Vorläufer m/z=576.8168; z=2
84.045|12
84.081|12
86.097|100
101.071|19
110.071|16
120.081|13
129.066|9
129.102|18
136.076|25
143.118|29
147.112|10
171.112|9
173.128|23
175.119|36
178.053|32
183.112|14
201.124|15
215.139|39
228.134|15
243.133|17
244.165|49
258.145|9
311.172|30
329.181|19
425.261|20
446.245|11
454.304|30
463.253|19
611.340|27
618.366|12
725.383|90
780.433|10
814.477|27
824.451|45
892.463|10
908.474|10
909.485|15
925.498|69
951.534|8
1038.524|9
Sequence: AGVTVNWLHR
Confidence: 0.99
Modified residues: none | Precursor error: -0.8 ppm | Explained intensity: 59% | Backbone bonds with an ion: 7 of 9 | Protein match: Methyltransferase domain-containing protein (RAM_06735, A0A9R0U6Q4) | Taxon: Amycolatopsis mediterranei | Observed mass: 1151.619 Da | Residues whose order the peaks leave open: A1-G2, L8-H9
Annotated peaks:
immonium L/I 86.097
a2+ 101.071
immonium H 110.071
b2+ 129.066
int(VT-CO) 173.128
y1+ 175.119
int(VT-H2O) 183.112
int(VT) 201.124
b3+ 228.134
int(GVT) 258.145
b4-H2O+ 311.172
b4+ 329.181
y3+ 425.261
y7++ 463.253
y4+ 611.340
y5+ 725.383
y6+ 824.451
y7-NH3+ 908.474
y7+ 925.498

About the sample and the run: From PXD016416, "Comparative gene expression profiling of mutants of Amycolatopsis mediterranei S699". Organism(s): Amycolatopsis mediterranei S699. The sample: material: cells. enzyme=trypsin. The instrument in this experiment was Q Exactive.